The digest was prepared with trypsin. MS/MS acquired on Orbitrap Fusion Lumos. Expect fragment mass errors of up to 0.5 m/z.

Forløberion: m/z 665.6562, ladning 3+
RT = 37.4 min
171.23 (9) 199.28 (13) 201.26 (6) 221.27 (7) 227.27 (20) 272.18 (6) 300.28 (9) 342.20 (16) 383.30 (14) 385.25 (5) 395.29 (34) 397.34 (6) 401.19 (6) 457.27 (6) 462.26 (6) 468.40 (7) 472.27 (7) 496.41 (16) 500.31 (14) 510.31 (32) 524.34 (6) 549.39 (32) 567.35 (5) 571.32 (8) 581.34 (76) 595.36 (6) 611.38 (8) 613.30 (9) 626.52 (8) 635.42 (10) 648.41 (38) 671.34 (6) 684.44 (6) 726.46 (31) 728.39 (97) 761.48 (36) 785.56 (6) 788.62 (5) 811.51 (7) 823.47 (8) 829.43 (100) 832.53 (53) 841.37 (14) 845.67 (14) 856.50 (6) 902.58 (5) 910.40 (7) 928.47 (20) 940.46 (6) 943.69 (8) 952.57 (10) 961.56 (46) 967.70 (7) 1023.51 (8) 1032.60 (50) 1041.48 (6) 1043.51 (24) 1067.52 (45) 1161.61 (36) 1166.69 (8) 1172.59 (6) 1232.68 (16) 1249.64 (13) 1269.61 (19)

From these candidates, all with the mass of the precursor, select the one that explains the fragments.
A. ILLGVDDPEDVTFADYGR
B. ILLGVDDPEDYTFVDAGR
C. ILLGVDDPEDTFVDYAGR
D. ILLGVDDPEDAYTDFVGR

ILLGVDDPEDVTFADYGR, choice A. How many b and y ions match? 19 for A, 14 for B, 14 for C and 13 for D.

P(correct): 90%
Matched peaks: 829.43 -> y(7), 728.39 -> y(6), 581.34 -> y(5), 1067.52 -> b(10), 395.29 -> y(3), 510.31 -> y(4), 726.46 -> b(7), 1043.51 -> y(9), 227.27 -> b(2), 928.47 -> y(8), 1269.61 -> y(11), 496.41 -> b(5), 1249.64 -> b(12)-H2O, 199.28 -> a(2), 952.57 -> b(9), 635.42 -> y(11)^2+, 1166.69 -> b(11), 611.38 -> b(6), 626.52 -> y(11)-H2O^2+, 823.47 -> b(8), 811.51 -> y(7)-H2O, 910.40 -> y(8)-H2O, 1172.59 -> y(10), 397.34 -> b(4)